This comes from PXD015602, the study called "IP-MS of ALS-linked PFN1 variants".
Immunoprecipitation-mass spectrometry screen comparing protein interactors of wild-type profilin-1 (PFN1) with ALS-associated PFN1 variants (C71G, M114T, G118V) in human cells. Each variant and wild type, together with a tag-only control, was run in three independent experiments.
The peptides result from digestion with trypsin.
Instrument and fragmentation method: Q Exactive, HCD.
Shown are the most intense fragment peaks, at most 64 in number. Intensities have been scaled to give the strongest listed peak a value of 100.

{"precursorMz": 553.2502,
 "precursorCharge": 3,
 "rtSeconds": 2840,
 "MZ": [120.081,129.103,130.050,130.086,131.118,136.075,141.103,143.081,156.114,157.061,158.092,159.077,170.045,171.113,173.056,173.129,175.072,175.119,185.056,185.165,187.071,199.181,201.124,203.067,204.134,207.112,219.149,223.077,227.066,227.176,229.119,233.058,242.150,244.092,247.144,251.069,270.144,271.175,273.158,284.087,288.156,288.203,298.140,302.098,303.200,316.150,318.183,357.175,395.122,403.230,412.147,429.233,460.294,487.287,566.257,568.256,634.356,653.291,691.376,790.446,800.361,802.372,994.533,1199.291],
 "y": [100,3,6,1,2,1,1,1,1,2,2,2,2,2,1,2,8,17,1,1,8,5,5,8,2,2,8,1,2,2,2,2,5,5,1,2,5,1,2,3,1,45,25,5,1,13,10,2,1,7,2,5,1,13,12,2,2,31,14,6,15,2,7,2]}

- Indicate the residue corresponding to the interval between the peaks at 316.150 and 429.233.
  Gap: 113.083 | Match: leucine or isoleucine (L/I) | Residue mass: 113.084

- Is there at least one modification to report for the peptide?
  Yes, record dioxidation on M11.

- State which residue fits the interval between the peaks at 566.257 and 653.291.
  Observed difference: 87.034. Matching residue: serine (S). Residue mass: 87.032.

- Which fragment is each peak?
  175.119 y1 +R | 288.203 y2 +L | 403.230 y3 +D | 566.257 y4 +M[Dioxidation] | 653.291 y5 +S | 800.361 y6 +F | 203.067 b2 +DS | 316.150 b3 +L | 429.233 b4 +L | 158.092 y1-NH3 | 271.175 y2-NH3 | 185.056 b2-H2O | 298.140 b3-H2O | 175.072 a2 | 288.156 a3 | 159.077 internal-GE-CO | 173.056 internal-DG | 173.129 internal-SL-CO | 187.071 internal-GE | 199.181 internal-LL-CO | 201.124 internal-SL | 223.077 internal-SM[Dioxidation]-CO | 227.176 internal-LL | 229.119 internal-DL | 233.058 internal-SM[Dioxidation]-H2O | 242.150 internal-LQ | 244.092 internal-QD | 251.069 internal-SM[Dioxidation] | 284.087 internal-DGE-H2O | 302.098 internal-DGE | 357.175 internal-LQD | 120.081 Imm-F

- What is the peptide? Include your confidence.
  DSLLQDGEFSM[Dioxidation]DLR 0.90